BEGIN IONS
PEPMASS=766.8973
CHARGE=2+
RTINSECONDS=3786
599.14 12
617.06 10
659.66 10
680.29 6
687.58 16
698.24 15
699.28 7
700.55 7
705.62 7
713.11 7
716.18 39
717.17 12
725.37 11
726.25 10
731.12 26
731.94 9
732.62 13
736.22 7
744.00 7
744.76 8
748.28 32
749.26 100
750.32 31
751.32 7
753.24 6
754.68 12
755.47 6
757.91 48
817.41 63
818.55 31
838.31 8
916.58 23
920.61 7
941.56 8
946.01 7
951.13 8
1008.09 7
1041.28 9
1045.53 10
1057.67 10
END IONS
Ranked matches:
* DVDGTEVPTLM(+15.99)LVK - 90%
PTMs: oxidation on M11
Chemical formula: C66H113N15O24S
Monoisotopic mass: 1531.7804 Da
Precursor mass error: -0.2 ppm
Explained intensity: 40%
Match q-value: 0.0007
Source protein: Translationally-controlled tumor protein homolog (tct-1, Q93573)
Taxon: Caenorhabditis elegans
Measured neutral mass: 1531.780 Da
Order taken from the database: D1-T5, P8-K14
Fragment ions: 599.14 -> b6-H2O+; 617.06 -> b6+; 698.24 -> b7-H2O+; 699.28 -> b7-H2O+ isotope; 716.18 -> b7+; 717.17 -> b7+ isotope; 757.91 -> precursor-H2O++; 817.41 -> y7+; 818.55 -> y7+ isotope; 916.58 -> y8+; 1045.53 -> y9+

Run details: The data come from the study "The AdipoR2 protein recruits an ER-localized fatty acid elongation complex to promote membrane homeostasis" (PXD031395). Species listed for the study: Caenorhabditis elegans and Homo sapiens. Experimental condition: material: whole worms; extract: anti-HA immunoprecipitate; method: Orbitrap Fusion, CID ion trap. Digest: trypsin. Fragmentation type: CID. Fragment masses are of low resolution, good to about 0.5 m/z.